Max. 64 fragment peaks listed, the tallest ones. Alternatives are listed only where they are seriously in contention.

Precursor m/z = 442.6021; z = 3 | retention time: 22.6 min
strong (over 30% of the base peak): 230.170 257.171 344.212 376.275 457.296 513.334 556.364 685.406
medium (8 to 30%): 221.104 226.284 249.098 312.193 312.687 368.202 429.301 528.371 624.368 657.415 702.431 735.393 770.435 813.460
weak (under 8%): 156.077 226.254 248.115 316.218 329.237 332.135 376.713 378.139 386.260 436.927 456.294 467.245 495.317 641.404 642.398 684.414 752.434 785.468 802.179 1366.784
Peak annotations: y1+ +K(tmt) = 376.275, y2+ +H = 513.334, y2++ = 257.171, y4+ +EQ = 770.435, b1+ +(tmt)-N = 344.212, b2+ +L = 457.296, b3+ +V = 556.364, b4+ +E = 685.406, b5+ +Q = 813.460, y3-NH3+ = 624.368, y3-NH3++ = 312.687, y4-H2O++ = 376.713, a1+ = 316.218, a2+ = 429.301, a3+ = 528.371, a4+ = 657.415, a5+ = 785.468, parent-NH3+++ = 436.927, intact tag = 230.170
Plausible peptides:
1) (tmt)-NLVEQHK(tmt) (99%)
PTMs: a TMT 6/10/11-plex tag on the N-terminus and a TMT 6/10/11-plex tag on K7 | Formula: C53[13C]8H102N14[15N]2O16 | Precursor error: -1.8 ppm | Explained intensity: 81% | Bonds covered: 6 of 6 | Protein: Peroxisomal biogenesis factor 3 (PEX3, P56589) | Location: 214-220 | Protein's organism: Homo sapiens

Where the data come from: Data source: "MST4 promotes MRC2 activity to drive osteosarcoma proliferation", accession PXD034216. Sample: Homo sapiens. Recorded for this sample: strain: SaOS-2; material: osteosarcoma cells; tmt mix: MST4 overexpression and empty vector control, three replicates each. Digestion enzyme: trypsin. Recorded with HCD fragmentation (instrument: Orbitrap Fusion).